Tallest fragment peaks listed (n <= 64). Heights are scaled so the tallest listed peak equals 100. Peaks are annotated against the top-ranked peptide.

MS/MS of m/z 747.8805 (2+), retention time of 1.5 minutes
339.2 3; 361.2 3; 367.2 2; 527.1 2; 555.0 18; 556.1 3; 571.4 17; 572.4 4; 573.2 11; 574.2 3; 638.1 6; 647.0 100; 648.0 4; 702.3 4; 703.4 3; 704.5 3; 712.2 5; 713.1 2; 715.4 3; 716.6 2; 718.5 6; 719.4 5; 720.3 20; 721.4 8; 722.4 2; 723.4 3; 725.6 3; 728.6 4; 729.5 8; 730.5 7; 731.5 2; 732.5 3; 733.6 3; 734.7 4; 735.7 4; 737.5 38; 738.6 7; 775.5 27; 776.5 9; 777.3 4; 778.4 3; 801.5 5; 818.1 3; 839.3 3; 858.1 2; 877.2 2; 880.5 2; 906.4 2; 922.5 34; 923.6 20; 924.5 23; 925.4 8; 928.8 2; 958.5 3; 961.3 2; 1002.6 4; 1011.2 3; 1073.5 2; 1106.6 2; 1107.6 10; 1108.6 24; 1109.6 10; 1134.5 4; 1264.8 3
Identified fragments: 361.2 y3; 555.0 y9^2; 571.4 y5; 572.4 y5 isotope; 573.2 b5; 574.2 b5 isotope; 647.0 y11^2; 702.3 b6-H2O; 718.5 y6; 720.3 b6; 721.4 b6 isotope; 775.5 y7; 776.5 y7 isotope; 777.3 b7; 778.4 b7 isotope; 906.4 b8-H2O; 922.5 y8; 923.6 y8 isotope; 924.5 b8; 925.4 b8 isotope; 1108.6 y9; 1109.6 y9 isotope; 1134.5 b10
Assignment: SDPSWFGFPITLK [firm]
Chemical formula: C73H103N15O19
Error: -6.0 ppm
Backbone bonds with an ion: 7 of 12
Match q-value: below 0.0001
Measured neutral mass: 1493.746 Da
Order taken from the database: S1-D2, P3-S4, P9-I10, T11-K13

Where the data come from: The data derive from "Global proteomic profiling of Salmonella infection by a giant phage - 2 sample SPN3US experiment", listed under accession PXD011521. Proteolysis: trypsin. MS/MS acquired on LTQ Orbitrap Velos. Fragment m/z values are accurate only to about 0.5.